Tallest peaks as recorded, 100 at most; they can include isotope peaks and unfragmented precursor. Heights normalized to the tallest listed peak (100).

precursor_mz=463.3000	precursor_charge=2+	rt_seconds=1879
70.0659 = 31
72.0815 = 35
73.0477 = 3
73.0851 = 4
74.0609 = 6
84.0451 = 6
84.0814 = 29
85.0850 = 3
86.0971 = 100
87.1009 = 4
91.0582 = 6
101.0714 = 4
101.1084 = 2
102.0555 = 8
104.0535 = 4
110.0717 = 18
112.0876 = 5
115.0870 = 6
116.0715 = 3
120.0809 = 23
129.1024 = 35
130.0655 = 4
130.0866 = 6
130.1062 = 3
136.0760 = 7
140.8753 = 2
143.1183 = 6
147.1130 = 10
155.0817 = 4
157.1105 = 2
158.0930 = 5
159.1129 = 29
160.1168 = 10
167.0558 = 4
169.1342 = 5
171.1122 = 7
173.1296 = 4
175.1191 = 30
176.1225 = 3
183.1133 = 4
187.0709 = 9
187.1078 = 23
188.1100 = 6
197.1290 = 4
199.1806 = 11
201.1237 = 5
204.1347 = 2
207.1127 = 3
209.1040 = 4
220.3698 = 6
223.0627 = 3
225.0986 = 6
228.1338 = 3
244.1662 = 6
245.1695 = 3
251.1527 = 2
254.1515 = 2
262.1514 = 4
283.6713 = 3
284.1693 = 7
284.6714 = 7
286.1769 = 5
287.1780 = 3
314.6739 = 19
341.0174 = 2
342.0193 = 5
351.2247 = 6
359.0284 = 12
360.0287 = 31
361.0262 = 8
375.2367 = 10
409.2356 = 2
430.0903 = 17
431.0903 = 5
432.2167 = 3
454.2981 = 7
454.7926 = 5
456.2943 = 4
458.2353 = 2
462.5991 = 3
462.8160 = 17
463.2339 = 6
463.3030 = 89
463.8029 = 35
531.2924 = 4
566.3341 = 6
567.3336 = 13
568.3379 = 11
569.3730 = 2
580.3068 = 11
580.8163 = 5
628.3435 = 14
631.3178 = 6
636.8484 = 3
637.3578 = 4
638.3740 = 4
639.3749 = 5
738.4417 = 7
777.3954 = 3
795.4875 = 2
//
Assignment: LSRLPLAR, probability 0.95
Mass error: -1.6 ppm; Matched intensity: 34%; Bonds covered: 4 of 7; Protein: DNA polymerase epsilon subunit 4 (POLE4, Q9NR33); Protein positions: 38-45; Species: Homo sapiens; Order not fixed by the main ion series: L1-S2, P5-A7
Labelled peaks: 70.07 (immonium P), 86.10 (immonium L/I), 87.10 (immonium L/I M+1), 112.09 (immonium R-NH3), 158.09 (y1-NH3), 173.13 (a2), 175.12 (y1), 176.12 (y1 M+1), 183.11 (b2-H2O), 201.12 (b2), 454.30 (p-H2O++), 454.79 (p-NH3++), 456.29 (y4), 463.30 (p++), 463.80 (p++ M+1), 569.37 (y5), 795.49 (y7-NH3)

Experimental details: Material from Homo sapiens was analysed. Digestion of the proteins employed trypsin. Spectra were acquired by HCD fragmentation; the instrument was Q Exactive HF-X.